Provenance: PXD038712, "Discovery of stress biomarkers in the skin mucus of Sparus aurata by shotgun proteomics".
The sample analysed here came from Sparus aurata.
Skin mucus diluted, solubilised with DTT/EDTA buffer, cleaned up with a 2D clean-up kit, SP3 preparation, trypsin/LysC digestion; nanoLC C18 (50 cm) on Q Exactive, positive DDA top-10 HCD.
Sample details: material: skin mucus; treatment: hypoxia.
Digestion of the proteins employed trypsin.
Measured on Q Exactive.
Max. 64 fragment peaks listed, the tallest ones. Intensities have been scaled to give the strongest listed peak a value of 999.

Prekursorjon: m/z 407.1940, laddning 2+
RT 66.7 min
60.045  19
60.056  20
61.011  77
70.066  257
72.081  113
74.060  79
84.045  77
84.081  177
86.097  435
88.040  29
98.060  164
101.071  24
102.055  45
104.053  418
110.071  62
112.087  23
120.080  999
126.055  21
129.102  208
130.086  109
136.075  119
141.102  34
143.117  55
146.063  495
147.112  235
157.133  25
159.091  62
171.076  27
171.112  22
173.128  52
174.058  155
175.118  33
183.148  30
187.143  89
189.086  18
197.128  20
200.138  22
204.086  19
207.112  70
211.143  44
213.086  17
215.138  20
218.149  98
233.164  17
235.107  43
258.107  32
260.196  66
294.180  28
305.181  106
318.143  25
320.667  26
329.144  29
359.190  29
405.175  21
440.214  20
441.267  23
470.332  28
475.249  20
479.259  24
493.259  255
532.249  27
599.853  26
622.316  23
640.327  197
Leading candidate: (+42.01)-MFSTSAK [0.99]
Modified residues: acetylation on the N-terminus
Theoretical neutral mass: 812.3738 Da
Intensity explained: 61%
Bonds covered: 5 of 6
Protein: 40S ribosomal protein S7 (RPS7, A0A671X346)
Observed mass: 812.373 Da
Explained peaks: 147.112 is y1 | 218.149 is y2 | 305.181 is y3 | 493.259 is y5 | 640.327 is y6 | 320.667 is y6 2+ | 174.058 is b1 | 129.102 is y1-H2O | 130.086 is y1-NH3 | 200.138 is y2-H2O | 475.249 is y5-H2O | 622.316 is y6-H2O | 146.063 is a1 | 171.076 is internal ST-H2O | 189.086 is internal ST | 207.112 is internal FS-CO | 235.107 is internal FS | 60.045 is S immonium | 74.060 is T immonium | 84.081 is K-NH3 immonium | 104.053 is M immonium | 120.080 is F immonium